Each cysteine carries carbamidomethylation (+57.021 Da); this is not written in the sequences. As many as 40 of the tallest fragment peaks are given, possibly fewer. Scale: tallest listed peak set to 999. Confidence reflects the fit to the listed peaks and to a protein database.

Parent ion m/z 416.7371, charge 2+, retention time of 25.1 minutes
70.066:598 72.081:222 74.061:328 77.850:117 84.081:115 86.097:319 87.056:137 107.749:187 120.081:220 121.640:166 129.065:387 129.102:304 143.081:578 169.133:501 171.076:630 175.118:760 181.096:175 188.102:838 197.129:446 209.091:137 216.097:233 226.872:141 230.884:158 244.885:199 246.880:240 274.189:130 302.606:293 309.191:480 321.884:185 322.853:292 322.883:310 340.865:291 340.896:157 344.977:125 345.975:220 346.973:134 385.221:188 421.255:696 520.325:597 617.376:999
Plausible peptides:
#1 NTPVFVR 99%
Chemical formula: C38H61N11O10; Precursor mass error: -0.8 ppm; Matched intensity: 54%; Cleavages seen: 5 of 6; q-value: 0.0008; Protein match: Catalase (ASPBRDRAFT_130627, A0A1L9UD77); Residues: 124-130; Organism: Aspergillus brasiliensis; Observed mass: 831.460 Da
Peak assignments:
* 617.376 = y5
* 188.102 = a2
* 175.118 = y1
* 421.255 = y3
* 70.066 = immonium P
* 520.325 = y4
* 169.133 = internal PV-CO
* 309.191 = y5++
* 197.129 = internal PV
* 74.061 = immonium T
* 216.097 = b2
* 72.081 = immonium V
* 120.081 = immonium F
* 87.056 = a1
* 274.189 = y2

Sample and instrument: The sample comes from Aspergillus brasiliensis CBS 101740. Conditions of this sample: strain: CBS 101740; material: conidia; treatment: untreated control; dose: 0 J/cm2. The proteins were cleaved with trypsin. The measurements were made on Q Exactive HF.